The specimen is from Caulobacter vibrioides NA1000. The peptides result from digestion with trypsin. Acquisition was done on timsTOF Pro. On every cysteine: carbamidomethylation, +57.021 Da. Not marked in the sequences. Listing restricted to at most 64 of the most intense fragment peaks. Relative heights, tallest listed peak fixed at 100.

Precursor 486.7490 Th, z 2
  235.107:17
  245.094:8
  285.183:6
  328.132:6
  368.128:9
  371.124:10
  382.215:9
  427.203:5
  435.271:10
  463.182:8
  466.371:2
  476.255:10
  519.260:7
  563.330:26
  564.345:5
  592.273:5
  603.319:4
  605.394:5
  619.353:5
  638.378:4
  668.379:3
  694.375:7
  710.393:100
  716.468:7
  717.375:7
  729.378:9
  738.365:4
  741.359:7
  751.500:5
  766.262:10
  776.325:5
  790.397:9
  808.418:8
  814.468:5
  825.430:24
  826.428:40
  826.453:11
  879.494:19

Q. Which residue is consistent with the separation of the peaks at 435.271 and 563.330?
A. A residue mass of 128.059, that of glutamine (Q), matches the observed gap of 128.059.

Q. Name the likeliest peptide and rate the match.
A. {"FDFQFLR": "very strong"}

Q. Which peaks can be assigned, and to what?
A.
ion	m/z
y3+	435.27
y4+	563.33
y5+	710.39
y6+	825.43
b2-H2O+	245.09
a2+	235.11

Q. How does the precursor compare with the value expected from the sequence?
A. theoretical_mz=486.7505; error=-3.1 ppm.